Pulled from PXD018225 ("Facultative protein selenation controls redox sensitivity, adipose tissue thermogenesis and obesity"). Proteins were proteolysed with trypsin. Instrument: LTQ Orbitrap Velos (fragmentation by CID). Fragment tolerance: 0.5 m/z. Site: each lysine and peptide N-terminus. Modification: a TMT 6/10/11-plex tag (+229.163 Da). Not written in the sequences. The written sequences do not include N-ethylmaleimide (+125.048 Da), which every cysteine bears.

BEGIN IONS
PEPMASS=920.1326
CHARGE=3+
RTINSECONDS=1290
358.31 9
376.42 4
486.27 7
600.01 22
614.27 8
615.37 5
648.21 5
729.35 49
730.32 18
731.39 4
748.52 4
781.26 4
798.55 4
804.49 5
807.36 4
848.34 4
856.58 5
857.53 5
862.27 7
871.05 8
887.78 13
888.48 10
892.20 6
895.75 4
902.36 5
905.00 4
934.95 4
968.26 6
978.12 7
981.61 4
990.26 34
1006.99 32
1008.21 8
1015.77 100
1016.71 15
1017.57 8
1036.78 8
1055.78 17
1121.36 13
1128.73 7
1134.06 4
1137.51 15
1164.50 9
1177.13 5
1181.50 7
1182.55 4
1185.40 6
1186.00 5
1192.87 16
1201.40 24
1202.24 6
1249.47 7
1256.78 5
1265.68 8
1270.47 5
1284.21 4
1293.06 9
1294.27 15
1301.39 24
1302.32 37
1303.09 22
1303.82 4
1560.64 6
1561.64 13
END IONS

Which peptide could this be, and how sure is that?
QQQDQQGRPLSVQQQMMQQSR (near certain)

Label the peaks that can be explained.
y8: 1036.78
y9: 1164.50
y13: 1560.64
y15 2+: 887.78
y17 2+: 1015.77
y19 2+: 1137.51
y20 2+: 1201.40
b1: 358.31
b2: 486.27
b3: 614.27
b4: 729.35
b5: 857.53
b8 2+: 600.01
b11 2+: 748.52
b13 2+: 862.27
b15 2+: 990.26
b16 2+: 1055.78
b17 2+: 1121.36
b18 2+: 1185.40
b20 2+: 1293.06
y17-H2O 2+ or y17-NH3 2+: 1006.99
b4 13C: 730.32

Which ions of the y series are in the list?
y8, y9, y13, y15, y17, y19 and y20.